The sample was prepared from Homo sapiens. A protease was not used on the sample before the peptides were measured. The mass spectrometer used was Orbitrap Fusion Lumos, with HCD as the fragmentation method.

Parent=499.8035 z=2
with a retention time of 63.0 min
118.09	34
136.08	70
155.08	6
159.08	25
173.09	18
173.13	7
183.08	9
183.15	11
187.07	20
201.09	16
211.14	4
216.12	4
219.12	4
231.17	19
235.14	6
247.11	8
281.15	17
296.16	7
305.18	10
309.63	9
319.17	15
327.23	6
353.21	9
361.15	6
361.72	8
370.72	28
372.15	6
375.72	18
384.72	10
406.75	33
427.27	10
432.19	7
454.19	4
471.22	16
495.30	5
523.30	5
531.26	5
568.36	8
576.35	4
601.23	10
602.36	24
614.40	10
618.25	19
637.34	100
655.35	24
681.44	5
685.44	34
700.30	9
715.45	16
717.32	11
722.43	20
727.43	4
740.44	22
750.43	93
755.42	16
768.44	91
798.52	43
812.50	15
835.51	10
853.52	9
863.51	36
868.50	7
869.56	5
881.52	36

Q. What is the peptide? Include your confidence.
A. EALARNLLV
Match probability: 0.99

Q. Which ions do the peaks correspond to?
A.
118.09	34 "y1"
136.08	70 "?"
155.08	6 "?"
159.08	25 "?"
173.09	18 "a2"
173.13	7 "?"
183.08	9 "b2-H2O"
183.15	11 "?"
187.07	20 "?"
201.09	16 "b2"
211.14	4 "?"
216.12	4 "?"
219.12	4 "?"
231.17	19 "y2"
235.14	6 "?"
247.11	8 "?"
281.15	17 "?"
296.16	7 "b3-H2O"
305.18	10 "?"
309.63	9 "?"
319.17	15 "b6-H2O^2"
327.23	6 "?"
353.21	9 "?"
361.15	6 "?"
361.72	8 "?"
370.72	28 "?"
372.15	6 "?"
375.72	18 "b7-H2O^2"
384.72	10 "b7^2"
406.75	33 "?"
427.27	10 "?"
432.19	7 "?"
454.19	4 "?"
471.22	16 "?"
495.30	5 "?"
523.30	5 "b5-H2O"
531.26	5 "?"
568.36	8 "?"
576.35	4 "?"
601.23	10 "?"
602.36	24 "?"
614.40	10 "y5"
618.25	19 "?"
637.34	100 "b6-H2O"
655.35	24 "b6"
681.44	5 "?"
685.44	34 "y6"
700.30	9 "?"
715.45	16 "?"
717.32	11 "?"
722.43	20 "?"
727.43	4 "?"
740.44	22 "a7"
750.43	93 "b7-H2O"
755.42	16 "?"
768.44	91 "b7"
798.52	43 "y7"
812.50	15 "?"
835.51	10 "?"
853.52	9 "a8"
863.51	36 "b8-H2O"
868.50	7 "?"
869.56	5 "y8"
881.52	36 "b8"
Probably mixed in: DAANVM(+15.99)VYV, charge 2, m/z 499.24; its peaks: 187.07: b2, 281.15: y2, 372.15: b4, 471.22: b5, 618.25: b6, 717.32: b7